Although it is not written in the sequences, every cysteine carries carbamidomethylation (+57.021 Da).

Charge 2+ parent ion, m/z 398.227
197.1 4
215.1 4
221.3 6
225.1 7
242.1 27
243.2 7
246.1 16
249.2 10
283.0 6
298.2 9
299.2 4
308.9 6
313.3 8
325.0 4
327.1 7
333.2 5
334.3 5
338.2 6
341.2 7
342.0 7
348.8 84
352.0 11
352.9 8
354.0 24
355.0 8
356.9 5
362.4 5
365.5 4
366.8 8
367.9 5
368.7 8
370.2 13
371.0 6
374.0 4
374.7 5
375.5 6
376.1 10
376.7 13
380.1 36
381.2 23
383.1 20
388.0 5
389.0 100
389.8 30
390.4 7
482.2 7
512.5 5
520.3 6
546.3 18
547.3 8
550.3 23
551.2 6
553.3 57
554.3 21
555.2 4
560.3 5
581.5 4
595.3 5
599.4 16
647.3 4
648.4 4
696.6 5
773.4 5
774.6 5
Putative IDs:
  LEHLGAR (toss-up, 40%)
  IKDGYAK at M+1 (long shot, 5%)
  IEVHAAR (long shot, 5%)
  something else (toss-up, 50%)
More than one peptide fits the precursor and some of the fragments.
Annotation for the first candidate:
- 215.1: a(2)+
- 225.1: b(2)-H2O+
- 246.1: y(2)+
- 352.0: a(3)+
- 380.1: b(3)+
- 389.0: prec-H2O++
- 550.3: b(5)+
- 551.2: b(5)+ 13C
- 553.3: y(5)+
- 554.3: y(5)+ 13C

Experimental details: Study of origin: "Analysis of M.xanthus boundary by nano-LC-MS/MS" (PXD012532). Source organism: Myxococcus xanthus DK 1622. Conditions of this sample: strain: DK1622; material: colony cells from interaction zone; medium: CTT agar (1.5%); pairing: wild type with wild type (non-boundary); genotype: wild type. Protease used: trypsin. Spectra from LTQ Orbitrap Velos, fragmentation method CID. Fragments were measured at unit resolution, so match them within 0.5 m/z.